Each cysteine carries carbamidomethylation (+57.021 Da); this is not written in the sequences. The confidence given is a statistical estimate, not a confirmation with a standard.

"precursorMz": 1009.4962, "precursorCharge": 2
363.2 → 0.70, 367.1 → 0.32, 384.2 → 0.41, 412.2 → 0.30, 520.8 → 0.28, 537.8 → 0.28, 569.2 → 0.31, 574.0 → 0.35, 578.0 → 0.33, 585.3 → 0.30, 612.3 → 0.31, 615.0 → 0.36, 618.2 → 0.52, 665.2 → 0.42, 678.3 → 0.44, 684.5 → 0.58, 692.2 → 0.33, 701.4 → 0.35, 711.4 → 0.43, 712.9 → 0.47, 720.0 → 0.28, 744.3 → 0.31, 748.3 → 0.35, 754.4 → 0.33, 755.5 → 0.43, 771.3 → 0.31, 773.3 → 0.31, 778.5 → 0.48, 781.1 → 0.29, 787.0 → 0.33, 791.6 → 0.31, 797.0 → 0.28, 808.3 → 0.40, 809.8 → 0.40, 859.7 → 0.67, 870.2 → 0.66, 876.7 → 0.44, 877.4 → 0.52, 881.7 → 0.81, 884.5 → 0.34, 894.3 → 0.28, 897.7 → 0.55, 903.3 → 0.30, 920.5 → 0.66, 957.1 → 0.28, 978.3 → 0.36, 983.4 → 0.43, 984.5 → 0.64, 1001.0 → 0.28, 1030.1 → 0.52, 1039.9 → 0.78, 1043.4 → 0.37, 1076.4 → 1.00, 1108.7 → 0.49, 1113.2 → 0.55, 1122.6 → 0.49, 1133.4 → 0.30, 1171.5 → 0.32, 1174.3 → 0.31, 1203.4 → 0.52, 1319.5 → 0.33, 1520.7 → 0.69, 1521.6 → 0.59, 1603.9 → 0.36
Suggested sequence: QQQISNNEAQSNLSITSR 90%
Modified residues: none
Formula: C80H136N28O33
Bonds covered: 7 of 17
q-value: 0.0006
Protein: Uncharacterized protein (Tery_2759, Q110Y2)
Protein positions: 370-387
Order taken from the database: Q3-I4, N7-E8, A9-Q10, S11-I15, T16-R18
Fragment ions: y3 (363.2), b3-H2O (367.1), b5 (585.3), y8 (877.4), y16(2+) (881.7), y10 (1076.4), y12 (1319.5), y14 (1520.7), y14 M+1 (1521.6)

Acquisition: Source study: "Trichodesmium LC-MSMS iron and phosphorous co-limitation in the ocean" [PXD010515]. The biological source of the sample is Trichodesmium erythraeum IMS101. Experimental condition: strain: IMS101. Proteins were cut into peptides with trypsin. The mass spectrometer used for acquisition was Orbitrap Fusion. Fragment m/z values are accurate only to about 0.5.